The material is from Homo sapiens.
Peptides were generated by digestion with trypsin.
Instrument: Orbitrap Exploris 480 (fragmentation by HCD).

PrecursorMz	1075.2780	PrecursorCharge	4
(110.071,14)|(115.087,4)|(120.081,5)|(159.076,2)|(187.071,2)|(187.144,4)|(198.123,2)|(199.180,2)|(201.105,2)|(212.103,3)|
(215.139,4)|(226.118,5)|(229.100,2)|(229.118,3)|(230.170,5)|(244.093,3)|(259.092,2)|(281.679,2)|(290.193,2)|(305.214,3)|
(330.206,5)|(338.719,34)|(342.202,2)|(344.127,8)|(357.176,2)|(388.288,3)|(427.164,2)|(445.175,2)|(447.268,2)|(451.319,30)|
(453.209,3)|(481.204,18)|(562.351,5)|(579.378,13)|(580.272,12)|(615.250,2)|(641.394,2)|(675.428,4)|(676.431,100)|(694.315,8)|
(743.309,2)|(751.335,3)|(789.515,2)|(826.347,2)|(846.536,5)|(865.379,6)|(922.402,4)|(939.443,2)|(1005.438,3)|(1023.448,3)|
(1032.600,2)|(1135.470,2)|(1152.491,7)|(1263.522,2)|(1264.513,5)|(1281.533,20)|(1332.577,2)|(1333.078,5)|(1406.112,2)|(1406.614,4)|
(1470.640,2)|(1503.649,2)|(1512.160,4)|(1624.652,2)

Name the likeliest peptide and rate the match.
(+42.01)-ATEHVNGNGTEEPMDTTSAVIHSENFQTLLDAGLPQK(+304.21) (99%)

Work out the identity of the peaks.
m/z 110.071: immonium H
m/z 120.081: immonium F
m/z 159.076: int GT
m/z 187.071: int DA
m/z 187.144: int TL-CO
m/z 198.123: int PQ-CO
m/z 201.105: int PM-CO
m/z 215.139: int TL
m/z 226.118: int PQ
m/z 229.100: int PM
m/z 229.118: int LD
m/z 244.093: int EN
m/z 259.092: int EE
m/z 281.679: y2-NH3++
m/z 290.193: y2++
m/z 305.214: intact tag
m/z 330.206: y3-NH3++
m/z 338.719: y3++
m/z 342.202: int LLD
m/z 344.127: int PMD
m/z 357.176: int LDAG
m/z 445.175: int PMDT
m/z 451.319: y1
m/z 453.209: a4
m/z 481.204: b4
m/z 562.351: y2-NH3
m/z 579.378: y2
m/z 580.272: b5
m/z 676.431: y3
m/z 694.315: b6
m/z 751.335: b7
m/z 789.515: y4
m/z 846.536: y5
m/z 865.379: b8
m/z 922.402: b9
m/z 1005.438: b10-H2O
m/z 1023.448: b10
m/z 1032.600: y7
m/z 1135.470: b11-NH3
m/z 1152.491: b11
m/z 1263.522: b12-H2O
m/z 1264.513: b12-NH3
m/z 1281.533: b12
m/z 1332.577: b25++
m/z 1333.078: b25++ 13C
m/z 1406.112: b26++
m/z 1406.614: b26++ 13C
m/z 1512.160: b28-NH3++
m/z 1624.652: b15

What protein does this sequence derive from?
Heterogeneous nuclear ribonucleoprotein Q (SYNCRIP, O60506), residues 2 to 38.

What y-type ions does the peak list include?
y1, y2, y3, y4, y5 and y7.

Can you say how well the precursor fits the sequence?
From the calculated m/z, 1075.2765, an error of +1.4 ppm follows.